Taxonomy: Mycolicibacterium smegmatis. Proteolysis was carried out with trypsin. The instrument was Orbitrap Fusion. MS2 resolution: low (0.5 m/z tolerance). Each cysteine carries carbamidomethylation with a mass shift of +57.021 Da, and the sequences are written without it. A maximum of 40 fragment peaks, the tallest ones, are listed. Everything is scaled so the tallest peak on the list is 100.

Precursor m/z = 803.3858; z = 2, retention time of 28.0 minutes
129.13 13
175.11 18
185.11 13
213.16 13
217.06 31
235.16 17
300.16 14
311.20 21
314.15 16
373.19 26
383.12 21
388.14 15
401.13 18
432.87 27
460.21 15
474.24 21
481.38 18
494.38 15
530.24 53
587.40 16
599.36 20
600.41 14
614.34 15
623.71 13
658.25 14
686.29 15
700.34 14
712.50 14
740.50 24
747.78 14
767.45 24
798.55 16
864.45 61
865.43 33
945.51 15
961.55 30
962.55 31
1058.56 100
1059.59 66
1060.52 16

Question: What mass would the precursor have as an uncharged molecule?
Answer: The expression (m/z − 1.00728) × 2 evaluates to 1604.757 Da.

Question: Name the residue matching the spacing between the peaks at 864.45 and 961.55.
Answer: Observed 97.10, residue mass 97.05, matched to proline (P).

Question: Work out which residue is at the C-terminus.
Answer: K (lysine).

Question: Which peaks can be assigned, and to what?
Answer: 129.13 is y1-18; 217.06 is b2; 300.16 is b3-18; 373.19 is y3; 401.13 is b4-18; 432.87 is y8(2+); 481.38 is y9(2+); 530.24 is b5-18 or y10(2+); 599.36 is y5; 767.45 is y7; 864.45 is y8; 865.43 is y8 iso1; 961.55 is y9; 1058.56 is y10; 1059.59 is y10 iso1

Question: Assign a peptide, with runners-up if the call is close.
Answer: TDTTEPPPPAPEPEK
Posterior probability: 99%
Next best: nothing close

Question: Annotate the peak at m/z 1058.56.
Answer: m/z 1058.56 is labelled y10, which refers to the last 10 residues (PPPPAPEPEK), charge 1+.

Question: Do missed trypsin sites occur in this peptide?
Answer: None.

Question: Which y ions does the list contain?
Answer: y3, y5, y7, y8, y9 and y10.

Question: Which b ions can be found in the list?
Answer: b2.